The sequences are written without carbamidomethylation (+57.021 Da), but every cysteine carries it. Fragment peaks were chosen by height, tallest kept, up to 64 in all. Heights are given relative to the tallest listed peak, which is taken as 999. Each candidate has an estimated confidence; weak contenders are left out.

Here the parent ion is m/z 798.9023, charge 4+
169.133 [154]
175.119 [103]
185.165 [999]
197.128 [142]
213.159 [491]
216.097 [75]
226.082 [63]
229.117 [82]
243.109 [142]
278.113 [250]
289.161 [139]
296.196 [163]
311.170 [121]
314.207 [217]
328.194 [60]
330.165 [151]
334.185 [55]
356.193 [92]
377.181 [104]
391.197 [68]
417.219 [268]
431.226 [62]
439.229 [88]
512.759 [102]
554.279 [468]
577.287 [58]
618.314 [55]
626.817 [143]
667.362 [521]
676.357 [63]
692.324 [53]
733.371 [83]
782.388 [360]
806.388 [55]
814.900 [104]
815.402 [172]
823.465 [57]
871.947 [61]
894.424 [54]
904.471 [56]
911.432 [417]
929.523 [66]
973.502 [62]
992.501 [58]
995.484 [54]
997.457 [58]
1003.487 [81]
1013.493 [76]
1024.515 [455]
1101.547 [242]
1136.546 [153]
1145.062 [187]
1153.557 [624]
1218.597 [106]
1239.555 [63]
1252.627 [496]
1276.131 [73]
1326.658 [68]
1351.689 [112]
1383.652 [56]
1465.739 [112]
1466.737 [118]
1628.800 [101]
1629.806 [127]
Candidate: not identified
Observed mass: 3191.580 Da

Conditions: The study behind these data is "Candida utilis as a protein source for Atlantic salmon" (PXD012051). organism=Salmo salar. Sample details: material: blood plasma. Digestion of the proteins employed trypsin. The data come from Q Exactive.